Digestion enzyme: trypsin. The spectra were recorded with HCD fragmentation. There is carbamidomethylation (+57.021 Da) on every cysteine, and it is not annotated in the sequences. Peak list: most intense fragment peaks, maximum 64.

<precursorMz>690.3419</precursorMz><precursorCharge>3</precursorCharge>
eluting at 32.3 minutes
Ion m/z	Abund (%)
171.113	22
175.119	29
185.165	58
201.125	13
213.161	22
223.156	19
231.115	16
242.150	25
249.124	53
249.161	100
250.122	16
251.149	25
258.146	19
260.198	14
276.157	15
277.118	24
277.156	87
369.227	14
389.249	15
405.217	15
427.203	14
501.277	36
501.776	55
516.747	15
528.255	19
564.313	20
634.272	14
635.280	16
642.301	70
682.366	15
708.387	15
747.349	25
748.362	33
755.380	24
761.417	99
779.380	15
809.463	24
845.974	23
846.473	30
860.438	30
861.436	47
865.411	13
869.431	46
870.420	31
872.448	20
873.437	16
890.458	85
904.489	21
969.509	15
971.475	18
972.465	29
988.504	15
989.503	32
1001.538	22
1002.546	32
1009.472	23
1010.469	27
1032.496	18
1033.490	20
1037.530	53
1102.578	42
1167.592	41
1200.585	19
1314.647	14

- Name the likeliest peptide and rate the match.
  1) HIYNNLNYFEGSDITLR: 0.99

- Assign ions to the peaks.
  - y1, 175.119
- a2, 223.156
- b2, 251.149
- y3, 389.249
- b8²⁺, 516.747
- b4, 528.255
- b5, 642.301
- b6, 755.380
- y7, 761.417
- b7, 869.431
- y8-H2O, 872.448
- y8-NH3, 873.437
- y8, 890.458
- b8, 1032.496
- b8 iso1, 1033.490
- y9, 1037.530
- y10, 1200.585
- y11, 1314.647
Likely interfering peptide: IYIQLLNEDEK, charge 2, m/z 689.37; its peaks: y2 276.157, b2 277.156, y5 634.272, y6 747.349, y7 860.438, b9 1102.578